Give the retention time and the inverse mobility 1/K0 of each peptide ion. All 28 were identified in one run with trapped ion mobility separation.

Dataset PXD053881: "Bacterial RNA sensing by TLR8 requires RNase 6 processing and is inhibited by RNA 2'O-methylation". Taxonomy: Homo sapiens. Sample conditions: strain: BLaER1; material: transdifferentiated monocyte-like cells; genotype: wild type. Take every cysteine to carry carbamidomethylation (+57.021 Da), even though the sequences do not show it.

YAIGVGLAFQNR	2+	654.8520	66.0	0.945
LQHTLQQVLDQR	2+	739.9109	41.2	1.023
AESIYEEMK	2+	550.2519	30.7	0.867
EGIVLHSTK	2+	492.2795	10.1	0.877
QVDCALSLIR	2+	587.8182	56.8	0.904
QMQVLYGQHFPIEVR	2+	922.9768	67.5	1.166
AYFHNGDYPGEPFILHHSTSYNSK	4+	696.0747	52.7	0.923
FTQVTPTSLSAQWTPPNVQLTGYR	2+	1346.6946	82.7	1.364
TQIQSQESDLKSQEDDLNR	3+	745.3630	32.2	0.909
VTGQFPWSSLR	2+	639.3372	68.3	0.940
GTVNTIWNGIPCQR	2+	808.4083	61.3	1.027
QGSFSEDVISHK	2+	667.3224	24.4	0.955
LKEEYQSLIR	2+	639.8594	33.0	0.961
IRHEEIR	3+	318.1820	4.0	0.690
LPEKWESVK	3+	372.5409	22.7	0.721
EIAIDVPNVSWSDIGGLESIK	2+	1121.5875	88.7	1.227
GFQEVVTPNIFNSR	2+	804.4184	73.0	1.048
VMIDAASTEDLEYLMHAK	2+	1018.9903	78.3	1.309
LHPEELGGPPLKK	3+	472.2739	22.6	0.789
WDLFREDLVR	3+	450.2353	71.4	0.769
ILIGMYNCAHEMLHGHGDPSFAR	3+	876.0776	64.3	1.016
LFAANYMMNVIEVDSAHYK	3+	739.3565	84.2	0.992
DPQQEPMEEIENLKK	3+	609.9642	54.9	0.835
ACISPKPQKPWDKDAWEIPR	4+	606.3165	50.6	0.882
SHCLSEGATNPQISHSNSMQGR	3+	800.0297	16.1	0.922
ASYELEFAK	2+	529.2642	44.2	0.850
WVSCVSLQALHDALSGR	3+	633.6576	80.9	0.912
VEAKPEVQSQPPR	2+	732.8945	10.0	0.975